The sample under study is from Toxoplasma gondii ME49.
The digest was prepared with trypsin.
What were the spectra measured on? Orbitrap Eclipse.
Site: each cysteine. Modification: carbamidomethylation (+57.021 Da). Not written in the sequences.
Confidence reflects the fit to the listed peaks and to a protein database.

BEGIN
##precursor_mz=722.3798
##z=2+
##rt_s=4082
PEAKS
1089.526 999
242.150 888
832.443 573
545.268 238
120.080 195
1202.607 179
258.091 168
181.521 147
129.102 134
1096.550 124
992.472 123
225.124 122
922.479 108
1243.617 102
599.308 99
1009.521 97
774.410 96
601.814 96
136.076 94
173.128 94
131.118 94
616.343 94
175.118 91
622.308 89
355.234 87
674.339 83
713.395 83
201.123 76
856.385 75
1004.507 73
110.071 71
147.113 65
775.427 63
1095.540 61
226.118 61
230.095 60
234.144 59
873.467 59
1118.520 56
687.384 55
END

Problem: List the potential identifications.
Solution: LQLPCPLTTGESK
Confidence: 0.99

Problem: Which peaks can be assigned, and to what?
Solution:
* 147.11 = y1 +K
* 234.14 = y2 +S
* 622.31 = y6
* 832.44 = y8 +PL
* 992.47 = y9 +C
* 1089.53 = y10 +P
* 545.27 = y10²⁺
* 1202.61 = y11 +L
* 601.81 = y11²⁺
* 242.15 = b2 +LQ
* 355.23 = b3 +L
* 129.10 = y1-H2O
* 225.12 = b2-NH3
* 230.10 = internal-PC-CO
* 258.09 = internal-PC
* 599.31 = internal-PLTTGE

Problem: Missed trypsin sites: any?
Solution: The peptide contains none.

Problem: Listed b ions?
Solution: b2 and b3.

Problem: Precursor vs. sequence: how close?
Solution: The m/z calculates to 722.3792, so the error is +0.8 ppm.